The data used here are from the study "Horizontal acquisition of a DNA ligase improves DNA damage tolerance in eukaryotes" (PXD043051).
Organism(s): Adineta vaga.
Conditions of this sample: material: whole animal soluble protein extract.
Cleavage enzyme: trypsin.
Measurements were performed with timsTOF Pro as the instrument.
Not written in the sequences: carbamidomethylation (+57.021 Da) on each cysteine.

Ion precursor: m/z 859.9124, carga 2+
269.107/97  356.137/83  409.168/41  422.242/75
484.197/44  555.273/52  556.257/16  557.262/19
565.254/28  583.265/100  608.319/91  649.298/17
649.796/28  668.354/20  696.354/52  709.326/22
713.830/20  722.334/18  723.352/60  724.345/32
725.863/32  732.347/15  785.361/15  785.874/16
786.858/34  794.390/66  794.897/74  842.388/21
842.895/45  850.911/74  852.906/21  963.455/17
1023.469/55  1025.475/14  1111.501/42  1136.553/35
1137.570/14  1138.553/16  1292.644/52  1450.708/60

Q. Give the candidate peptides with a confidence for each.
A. MHSAGVIYHDWFQK (confidence 99%)

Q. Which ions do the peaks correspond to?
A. b2 at 269.107; b3 at 356.137; b4-H2O at 409.168; y3 at 422.242; b5 at 484.197; a6 at 555.273; b10²⁺ at 556.257; b6-H2O at 565.254; b6 at 583.265; y4 at 608.319; b11²⁺ at 649.298; a7 at 668.354; b7 at 696.354; b12-H2O²⁺ at 713.830; y5 at 723.352; y12²⁺ at 725.863; y13-NH3²⁺ at 785.874; b13²⁺ at 786.858; y13²⁺ at 794.390; y13²⁺ isotope at 794.897; y6-H2O at 842.388; parent-H2O²⁺ at 850.911; y7 at 1023.469; b10 at 1111.501; y8 at 1136.553; y10 at 1292.644; y12 at 1450.708

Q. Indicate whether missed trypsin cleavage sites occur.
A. There are none.

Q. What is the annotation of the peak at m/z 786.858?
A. m/z 786.858 represents b13²⁺, namely the first 13 residues (MHSAGVIYHDWFQ), charge 2+.

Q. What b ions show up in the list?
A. b2, b3, b5, b6, b7, b10, b11 and b13.

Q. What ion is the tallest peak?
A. Peak m/z 583.265 -> b6: the first 6 residues (MHSAGV), charge 1+.